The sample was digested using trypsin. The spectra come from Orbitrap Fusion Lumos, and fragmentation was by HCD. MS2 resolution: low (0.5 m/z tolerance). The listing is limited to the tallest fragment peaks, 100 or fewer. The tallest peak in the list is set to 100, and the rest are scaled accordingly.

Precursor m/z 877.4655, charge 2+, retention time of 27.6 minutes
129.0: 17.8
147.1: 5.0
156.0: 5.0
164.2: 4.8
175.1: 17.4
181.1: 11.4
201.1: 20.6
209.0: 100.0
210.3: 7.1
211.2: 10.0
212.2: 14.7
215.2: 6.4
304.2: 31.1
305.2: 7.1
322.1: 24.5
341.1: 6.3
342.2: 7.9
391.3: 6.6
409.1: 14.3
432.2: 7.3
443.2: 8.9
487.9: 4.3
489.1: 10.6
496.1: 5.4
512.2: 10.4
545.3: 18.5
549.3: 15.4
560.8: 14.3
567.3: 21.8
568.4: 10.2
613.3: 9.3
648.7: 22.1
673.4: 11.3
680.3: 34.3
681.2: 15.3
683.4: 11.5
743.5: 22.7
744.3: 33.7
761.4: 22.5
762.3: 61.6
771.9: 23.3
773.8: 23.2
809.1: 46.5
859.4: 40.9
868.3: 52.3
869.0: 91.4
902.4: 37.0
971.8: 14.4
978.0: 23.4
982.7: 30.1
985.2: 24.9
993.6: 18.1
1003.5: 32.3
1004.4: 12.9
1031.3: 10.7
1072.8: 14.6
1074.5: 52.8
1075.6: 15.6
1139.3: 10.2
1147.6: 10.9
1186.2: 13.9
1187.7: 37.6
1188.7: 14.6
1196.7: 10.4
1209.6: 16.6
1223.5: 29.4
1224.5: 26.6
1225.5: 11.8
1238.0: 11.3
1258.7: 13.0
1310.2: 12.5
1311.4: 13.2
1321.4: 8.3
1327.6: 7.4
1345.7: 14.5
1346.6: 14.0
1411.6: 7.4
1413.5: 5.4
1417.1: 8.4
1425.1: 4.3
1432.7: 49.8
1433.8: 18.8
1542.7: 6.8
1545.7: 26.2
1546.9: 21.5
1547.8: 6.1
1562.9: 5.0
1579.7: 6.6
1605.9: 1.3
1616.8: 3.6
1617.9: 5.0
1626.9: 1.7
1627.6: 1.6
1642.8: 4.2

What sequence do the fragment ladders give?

Precursor record: m/z 877.4655 | charge 2+ | neutral mass 1752.916 Da.

The y series goes from the C-terminus, and its starting value is water plus a proton (19.018):
y1 175.1: +156.1 = R
y2 304.2: +129.1 = E
y3 432.2: +128.0 = K/Q
y4 545.3: +113.1 = L/I
y6 761.4: +216.1 = possibly D + T, or E + S
y8 1003.5: +242.1 = possibly E + L/I, or K/Q + N
y9 1074.5: +71.0 = A
y10 1187.7: +113.2 = L/I
y11 1258.7: +71.0 = A
y12 1345.7: +87.0 = S
y13 1432.7: +87.0 = S
y14 1545.7: +113.0 = L/I
y15 1616.8: +71.1 = A
Mass difference, last y ion to MH+: 137.1 = H

b series (read from the N-terminus; start 1.007, a proton):
b2 209.0: +208.0 = possibly A + H
b3 322.1: +113.1 = L/I
b4 409.1: +87.0 = S
b5 496.1: +87.0 = S
b6 567.3: +71.2 = A
b7 680.3: +113.0 = L/I
b ion 993.6: +313.3 = a gap that this step does not resolve
b ion 1209.6: +216.0 = possibly D + T, or E + S
b ion 1579.7: +370.1 = a gap that this step does not resolve
Delta mass, final b ion to full peptide (MH+ minus water): 156.2 = R

Reading, N- to C-terminus: HALSSALA(242.1 Da)(216.0 Da)L(K/Q)ER (unresolved stretches are given as masses). Any L could be I.

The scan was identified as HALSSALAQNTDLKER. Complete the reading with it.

- QN: calculated 242.102, observed 242.1
- TD: calculated 216.075, observed 216.0
Its calculated mass is 1752.912 Da, and the precursor gives 1752.916.

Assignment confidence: very strong
Explained peaks:
* 175.1 = y1
* 181.1 = a2
* 209.0 = b2
* 304.2 = y2
* 322.1 = b3
* 391.3 = b4-H2O
* 409.1 = b4
* 432.2 = y3
* 496.1 = b5
* 545.3 = y4
* 549.3 = b6-H2O
* 567.3 = b6
* 568.4 = b6 M+1
* 673.4 = y12^2
* 680.3 = b7
* 681.2 = b7 M+1
* 743.5 = y6-H2O
* 744.3 = y6-NH3
* 761.4 = y6
* 809.1 = y15^2
* 868.3 = p-H2O^2
* 993.6 = b10
* 1003.5 = y8
* 1004.4 = y8 M+1
* 1074.5 = y9
* 1075.6 = y9 M+1
* 1187.7 = y10
* 1188.7 = y10 M+1
* 1209.6 = b12
* 1258.7 = y11
* 1327.6 = y12-H2O
* 1345.7 = y12
* 1346.6 = y12 M+1
* 1432.7 = y13
* 1433.8 = y13 M+1
* 1545.7 = y14
* 1546.9 = y14 M+1
* 1579.7 = b15
* 1616.8 = y15